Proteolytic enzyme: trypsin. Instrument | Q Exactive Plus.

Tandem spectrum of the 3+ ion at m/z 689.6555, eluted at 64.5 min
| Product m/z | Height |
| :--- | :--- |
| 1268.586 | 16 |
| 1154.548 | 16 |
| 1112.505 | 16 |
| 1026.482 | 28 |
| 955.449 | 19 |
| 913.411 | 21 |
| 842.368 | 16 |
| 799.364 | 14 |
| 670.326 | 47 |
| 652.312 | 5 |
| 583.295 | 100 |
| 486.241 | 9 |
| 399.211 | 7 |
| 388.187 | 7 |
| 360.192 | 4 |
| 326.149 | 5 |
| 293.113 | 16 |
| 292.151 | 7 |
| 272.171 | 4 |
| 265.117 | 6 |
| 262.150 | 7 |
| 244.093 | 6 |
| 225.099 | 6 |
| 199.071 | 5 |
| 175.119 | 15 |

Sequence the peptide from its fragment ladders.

Precursor: m/z 689.6555; charge: 3+; neutral mass: 2065.945 Da.

We read the y series from the C-terminus, starting from water plus a proton (19.018):
y1 175.119: +156.101 = R
y2 262.150: +87.031 = S
y3 399.211: +137.061 = H
y4 486.241: +87.030 = S
y5 583.295: +97.054 = P
y6 670.326: +87.031 = S
y7 799.364: +129.038 = E
y8 913.411: +114.047 = N
y10 1112.505: +199.094 = a gap (could be A + Q, in either order)
The last y ion falls 954.45 short of MH+, which corresponds to a gap, not read here

b series from the N-terminal end, starting value H+ (1.007):
b 388.187: +387.180 = a gap, not read here
b 842.368: +454.181 = a gap, not read here
b 955.449: +113.081 = L/I
b 1026.482: +71.033 = A
b 1154.548: +128.066 = Q
b 1268.586: +114.038 = N

Result: <387.180><454.181>LAQNESPSHSR, incomplete where a mass is shown. Each L may be isoleucine.

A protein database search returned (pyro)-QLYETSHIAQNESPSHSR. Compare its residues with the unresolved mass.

(pyro)-QLY accounts for the 387.180 gap (calc. 387.179).
ETSH accounts for the 454.181 gap (calc. 454.181).
Its calculated mass is 2065.945 Da, and the precursor gives 2065.945.

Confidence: very high
Fragment matches:
y1	175.119
y2	262.150
y3	399.211
y4	486.241
y5	583.295
y5^2+	292.151
y6	670.326
y7	799.364
y8	913.411
y10	1112.505
b3	388.187
b7	842.368
b8	955.449
b9	1026.482
b10	1154.548
b11	1268.586
y6-H2O	652.312
a3	360.192
int. SH	225.099
int. NE	244.093
int. YE-CO	265.117
int. YE	293.113